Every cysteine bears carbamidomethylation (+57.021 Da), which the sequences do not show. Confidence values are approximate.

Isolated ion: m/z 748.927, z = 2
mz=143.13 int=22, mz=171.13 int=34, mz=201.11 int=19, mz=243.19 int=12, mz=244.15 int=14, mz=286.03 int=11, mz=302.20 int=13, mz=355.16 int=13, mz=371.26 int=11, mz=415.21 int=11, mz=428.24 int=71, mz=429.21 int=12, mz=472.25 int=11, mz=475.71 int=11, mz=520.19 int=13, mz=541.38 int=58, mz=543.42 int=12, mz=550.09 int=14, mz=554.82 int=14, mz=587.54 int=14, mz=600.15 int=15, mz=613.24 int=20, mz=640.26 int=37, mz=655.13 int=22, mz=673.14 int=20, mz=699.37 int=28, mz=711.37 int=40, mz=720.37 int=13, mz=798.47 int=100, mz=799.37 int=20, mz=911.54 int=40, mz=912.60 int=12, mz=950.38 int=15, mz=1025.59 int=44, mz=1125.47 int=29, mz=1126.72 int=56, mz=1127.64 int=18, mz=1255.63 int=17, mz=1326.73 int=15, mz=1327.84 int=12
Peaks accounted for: a2 = 143.13, b2 = 171.13, b4 = 371.26, y4 = 428.24, y4 iso1 = 429.21, b5 = 472.25, y5 = 541.38, y11-H2O++ = 554.82, y6 = 640.26, b7 = 699.37, y7 = 711.37, y8 = 798.47, y8 iso1 = 799.37, y9 = 911.54, y9 iso1 = 912.60, y10 = 1025.59, y11 = 1126.72, y11 iso1 = 1127.64, y12 = 1255.63, y13 = 1326.73, y13 iso1 = 1327.84
Leading candidate: AVAETNLSAVLPVGR
Est. probability: 99%
PTMs: none
Chemical formula: C65H113N19O21
Monoisotopic mass: 1495.8358 Da
Explained intensity: 70%
Bond coverage: 10 of 14
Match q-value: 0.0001
From protein: Small subunit processome component 20 homolog isoform X1 (utp20, A0AA54FQ89)
Precursor neutral mass: 1495.839 Da
Residues whose order the peaks leave open: A1-V2, P12-R15

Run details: organism=Danio rerio. The sample: material: extracellular vesicles. The proteins underwent trypsin digestion. The mass spectrometer used was LTQ Orbitrap, with HCD as the fragmentation method. Fragment m/z values are accurate only to about 0.5.